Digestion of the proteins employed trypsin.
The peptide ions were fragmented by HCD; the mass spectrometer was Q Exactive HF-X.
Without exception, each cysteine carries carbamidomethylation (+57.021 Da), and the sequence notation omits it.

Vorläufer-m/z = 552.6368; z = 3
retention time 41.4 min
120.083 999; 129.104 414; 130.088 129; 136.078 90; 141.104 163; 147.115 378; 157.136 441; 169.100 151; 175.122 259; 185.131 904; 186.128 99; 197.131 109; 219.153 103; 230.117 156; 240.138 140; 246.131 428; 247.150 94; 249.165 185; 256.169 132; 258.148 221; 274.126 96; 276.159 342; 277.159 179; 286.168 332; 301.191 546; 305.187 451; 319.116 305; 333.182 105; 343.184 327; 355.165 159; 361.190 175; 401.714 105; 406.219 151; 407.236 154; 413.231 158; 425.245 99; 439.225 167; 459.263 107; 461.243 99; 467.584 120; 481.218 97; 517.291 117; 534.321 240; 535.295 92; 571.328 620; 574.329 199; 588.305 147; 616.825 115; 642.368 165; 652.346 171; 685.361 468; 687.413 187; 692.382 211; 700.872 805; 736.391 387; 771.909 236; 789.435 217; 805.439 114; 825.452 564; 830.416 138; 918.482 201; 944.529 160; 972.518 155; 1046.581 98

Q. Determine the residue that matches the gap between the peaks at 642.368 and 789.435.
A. gap=147.067; residue=phenylalanine (F); residue mass=147.068

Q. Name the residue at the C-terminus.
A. Arginine (R)

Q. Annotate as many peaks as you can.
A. imm. F (120.08), b2 (185.13), y13 2+ (700.87), y5 (571.33), a2 (157.14), y14 2+ (736.39), y5 2+ (286.17), y1 (175.12), y15 2+ (771.91), EK internal (258.15), y7 (789.44), y8 (918.48), y5-H2O 2+ (277.16), y3 (361.19), y12 2+ (652.35), y6 (642.37), AP-CO internal (141.10), PAGE internal (355.17), AP internal (169.10), AAP internal (240.14), b3 (256.17), y13 3+ (467.58), y11 2+ (616.83), y9 (1046.58)

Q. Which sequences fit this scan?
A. IAAPAGEKEFAPIADR (very strong)